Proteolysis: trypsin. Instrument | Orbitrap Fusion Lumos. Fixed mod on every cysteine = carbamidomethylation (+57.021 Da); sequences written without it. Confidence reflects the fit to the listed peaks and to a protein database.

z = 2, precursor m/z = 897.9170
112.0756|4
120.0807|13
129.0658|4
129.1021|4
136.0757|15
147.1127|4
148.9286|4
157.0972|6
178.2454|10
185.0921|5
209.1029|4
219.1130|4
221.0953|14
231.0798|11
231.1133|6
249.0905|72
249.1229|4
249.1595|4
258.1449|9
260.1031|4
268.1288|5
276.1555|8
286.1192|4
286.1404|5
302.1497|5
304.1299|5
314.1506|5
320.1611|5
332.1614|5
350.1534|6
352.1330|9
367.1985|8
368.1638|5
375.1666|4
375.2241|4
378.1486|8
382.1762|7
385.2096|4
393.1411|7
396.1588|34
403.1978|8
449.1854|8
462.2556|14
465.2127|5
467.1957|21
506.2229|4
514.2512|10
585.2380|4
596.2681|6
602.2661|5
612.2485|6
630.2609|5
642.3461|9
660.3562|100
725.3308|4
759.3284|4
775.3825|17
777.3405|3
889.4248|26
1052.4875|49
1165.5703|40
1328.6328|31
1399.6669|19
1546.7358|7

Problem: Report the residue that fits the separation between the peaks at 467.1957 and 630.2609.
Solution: Difference 163.0652, in line with tyrosine (Y) (residue mass 163.0633).

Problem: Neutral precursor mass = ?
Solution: Mass (neutral) 1793.819 Da, computed as (m/z − 1.00728) × 2.

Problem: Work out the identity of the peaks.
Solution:
147.1127 → y1+ +K
276.1555 → y2+ +E
375.2241 → y3+ +V
462.2556 → y4+ +S
660.3562 → y6+ +PT
775.3825 → y7+ +D
889.4248 → y8+ +N
1052.4875 → y9+ +Y
1165.5703 → y10+ +L
1328.6328 → y11+ +Y
1399.6669 → y12+ +A
1546.7358 → y13+ +F
249.0905 → b2+ +M[+15.9949]T
396.1588 → b3+ +F
467.1957 → b4+ +A
630.2609 → b5+ +Y
129.1021 → y1-H2O+
258.1449 → y2-H2O+
642.3461 → y6-H2O+
185.0921 → b2-CH4SO+
231.0798 → b2-H2O+
332.1614 → b3-CH4SO+
378.1486 → b3-H2O+
403.1978 → b4-CH4SO+
449.1854 → b4-H2O+
612.2485 → b5-H2O+
725.3308 → b6-H2O+
221.0953 → a2+
368.1638 → a3+
602.2661 → a5+
219.1130 → int. FA
231.1133 → int. TF-H2O
249.1229 → int. TF
268.1288 → int. PTS-H2O
286.1404 → int. PTS
302.1497 → int. TFA-H2O
320.1611 → int. TFA
382.1762 → int. FAY
385.2096 → int. PTSV
393.1411 → int. YND
506.2229 → int. LYND
514.2512 → int. PTSVE
120.0807 → imm(F)
136.0757 → imm(Y)

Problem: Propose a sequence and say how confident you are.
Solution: M[+15.9949]TFAYLYNDPTSVEK
Certainty: confident, 99%
Could also be: none

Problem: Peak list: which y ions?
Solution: y1, y2, y3, y4, y6, y7, y8, y9, y10, y11, y12 and y13.

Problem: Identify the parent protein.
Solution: Uncharacterized protein (PIOMA14_I_1943, A0A0S3ULU7), residues 327 to 341 (other genes whose proteins hold it: 7).

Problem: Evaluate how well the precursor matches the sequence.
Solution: Calculated m/z 897.9164 implies an error of +0.7 ppm.

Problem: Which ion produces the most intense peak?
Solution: m/z: 660.3562 | Ion: y6+ | Description: the last 6 residues (PTSVEK), charge 1+